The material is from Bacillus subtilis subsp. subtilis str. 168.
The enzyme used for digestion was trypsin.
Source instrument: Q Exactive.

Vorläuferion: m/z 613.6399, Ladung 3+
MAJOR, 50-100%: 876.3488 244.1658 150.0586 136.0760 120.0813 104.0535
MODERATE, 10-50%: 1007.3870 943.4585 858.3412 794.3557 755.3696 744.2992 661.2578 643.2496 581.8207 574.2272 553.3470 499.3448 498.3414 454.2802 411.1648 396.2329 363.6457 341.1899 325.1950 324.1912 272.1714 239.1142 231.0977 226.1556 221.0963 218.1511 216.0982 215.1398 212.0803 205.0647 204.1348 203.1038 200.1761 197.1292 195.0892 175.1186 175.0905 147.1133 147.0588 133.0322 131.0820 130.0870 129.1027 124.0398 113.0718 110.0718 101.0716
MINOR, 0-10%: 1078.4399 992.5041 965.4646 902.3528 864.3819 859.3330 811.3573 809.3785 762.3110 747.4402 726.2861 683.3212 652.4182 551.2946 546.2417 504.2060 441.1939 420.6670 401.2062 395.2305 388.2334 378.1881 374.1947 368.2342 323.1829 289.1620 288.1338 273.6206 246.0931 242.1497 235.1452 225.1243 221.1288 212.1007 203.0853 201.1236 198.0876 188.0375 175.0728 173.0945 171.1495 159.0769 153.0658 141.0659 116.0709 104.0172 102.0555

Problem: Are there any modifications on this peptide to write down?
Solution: Yes (oxidation on M1).

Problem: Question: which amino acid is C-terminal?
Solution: Lysine (K).

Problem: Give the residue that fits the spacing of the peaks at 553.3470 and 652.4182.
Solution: The peaks are 99.0712 apart, matching valine (V) with residue mass 99.0684.

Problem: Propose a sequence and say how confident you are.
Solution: M(ox)GVHIEQSSSDVVIHGK
Probability: 99%
Other contenders: none close

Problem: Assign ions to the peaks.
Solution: Q immonium = 101.0716; E immonium = 102.0555; M immonium = 104.0535; H immonium = 110.0718; y1-H2O = 129.1027; y1-NH3 = 130.0870; b2-CH4SO = 141.0659; y1 = 147.1133; y2 = 204.1348; b2 = 205.0647; b4 2+ = 221.0963; y3-H2O = 323.1829; y3 = 341.1899; int. SDVV = 401.2062; b4 = 441.1939; y4 = 454.2802; y5 = 553.3470; y6 = 652.4182; b6 = 683.3212; b7-NH3 = 794.3557

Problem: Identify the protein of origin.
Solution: 3-phosphoshikimate 1-carboxyvinyltransferase (aroA, P20691), residues 57 to 73.

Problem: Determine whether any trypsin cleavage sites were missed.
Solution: No site was missed.

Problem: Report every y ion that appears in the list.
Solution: y1, y2, y3, y4, y5 and y6.